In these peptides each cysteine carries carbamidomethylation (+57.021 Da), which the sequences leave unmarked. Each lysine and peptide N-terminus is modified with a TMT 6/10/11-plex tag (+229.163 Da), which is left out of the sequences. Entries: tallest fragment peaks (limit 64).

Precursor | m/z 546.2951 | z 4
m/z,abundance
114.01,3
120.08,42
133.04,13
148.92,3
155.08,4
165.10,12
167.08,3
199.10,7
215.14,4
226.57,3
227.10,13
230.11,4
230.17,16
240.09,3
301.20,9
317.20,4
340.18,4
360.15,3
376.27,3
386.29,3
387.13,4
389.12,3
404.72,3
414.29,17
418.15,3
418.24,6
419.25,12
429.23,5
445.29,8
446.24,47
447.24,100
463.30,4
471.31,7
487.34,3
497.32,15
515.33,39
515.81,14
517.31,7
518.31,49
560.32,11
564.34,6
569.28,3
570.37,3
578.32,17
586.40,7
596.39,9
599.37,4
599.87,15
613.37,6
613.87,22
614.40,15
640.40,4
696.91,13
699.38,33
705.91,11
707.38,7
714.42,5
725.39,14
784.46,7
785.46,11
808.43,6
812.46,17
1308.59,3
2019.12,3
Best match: ALTVPELTQQM(+15.99)FDSK (high, 99%)
Bond coverage: 8 of 14
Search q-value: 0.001
Precursor neutral mass: 2181.151 Da
Residues the ladder does not order: P5-M11
Matched peaks:
immonium F	120.08
tag ion	230.17
b1	301.20
internal-PEL	340.18
y1	376.27
a2	386.29
b2	414.29
y2-H2O	445.29
y2	463.30
a3	487.34
b3-H2O	497.32
b3	515.33
y3-H2O	560.32
internal-PELTQ	569.28
y3	578.32
a4	586.40
b4-H2O	596.39
b4	614.40
y4-H2O	707.38
y4	725.39
y5-CH4SO	808.43

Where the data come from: The biological material was derived from Mus musculus. Sample conditions: run type: fraction series; material: striatum; mixed conditions: vehicle + L-dopa and sitagliptin + L-dopa; fraction: fraction 03. Protease used: trypsin. Mass spectrometer Orbitrap Exploris 240, fragmentation HCD.